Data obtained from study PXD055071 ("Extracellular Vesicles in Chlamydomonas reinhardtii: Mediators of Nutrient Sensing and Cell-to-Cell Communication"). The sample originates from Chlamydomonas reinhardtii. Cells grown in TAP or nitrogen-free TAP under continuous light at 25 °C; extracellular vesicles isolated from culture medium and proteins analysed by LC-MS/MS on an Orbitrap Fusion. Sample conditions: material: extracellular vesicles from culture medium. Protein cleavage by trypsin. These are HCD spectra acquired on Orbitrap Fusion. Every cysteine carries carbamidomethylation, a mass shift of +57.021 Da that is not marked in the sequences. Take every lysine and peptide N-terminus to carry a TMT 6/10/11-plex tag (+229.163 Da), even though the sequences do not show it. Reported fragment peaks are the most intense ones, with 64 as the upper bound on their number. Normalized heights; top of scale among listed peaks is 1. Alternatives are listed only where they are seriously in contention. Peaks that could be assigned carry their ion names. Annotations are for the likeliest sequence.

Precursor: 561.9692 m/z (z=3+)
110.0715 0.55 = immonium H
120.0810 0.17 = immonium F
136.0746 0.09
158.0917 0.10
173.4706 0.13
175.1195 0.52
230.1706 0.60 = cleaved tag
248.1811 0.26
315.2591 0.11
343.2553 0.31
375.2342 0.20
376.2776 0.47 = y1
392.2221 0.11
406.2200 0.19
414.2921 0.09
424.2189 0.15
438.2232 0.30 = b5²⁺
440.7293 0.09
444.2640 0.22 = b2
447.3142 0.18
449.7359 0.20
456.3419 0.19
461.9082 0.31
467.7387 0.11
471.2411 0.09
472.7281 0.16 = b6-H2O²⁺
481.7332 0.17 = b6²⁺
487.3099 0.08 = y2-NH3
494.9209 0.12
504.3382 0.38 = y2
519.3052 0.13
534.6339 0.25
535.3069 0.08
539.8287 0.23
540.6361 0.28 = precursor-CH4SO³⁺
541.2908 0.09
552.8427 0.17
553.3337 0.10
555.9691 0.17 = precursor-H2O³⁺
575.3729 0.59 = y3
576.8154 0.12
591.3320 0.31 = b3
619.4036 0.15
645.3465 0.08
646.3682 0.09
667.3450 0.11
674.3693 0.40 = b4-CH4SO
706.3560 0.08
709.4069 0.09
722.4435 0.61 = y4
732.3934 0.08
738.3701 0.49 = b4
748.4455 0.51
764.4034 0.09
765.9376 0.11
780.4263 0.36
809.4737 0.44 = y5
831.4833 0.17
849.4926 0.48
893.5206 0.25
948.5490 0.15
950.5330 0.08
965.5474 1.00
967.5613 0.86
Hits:
1) VDFM(+15.99)HSFAQK	0.99
Mods: oxidation on M4 | Molecular formula: C71[13C]8H120N16[15N]2O20S | Calculated monoisotopic mass: 1682.8856 Da | Precursor mass error: +0.1 ppm | Share of listed intensity explained: 40% | Bonds covered: 8 of 9 | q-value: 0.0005 | Neutral mass: 1682.886 Da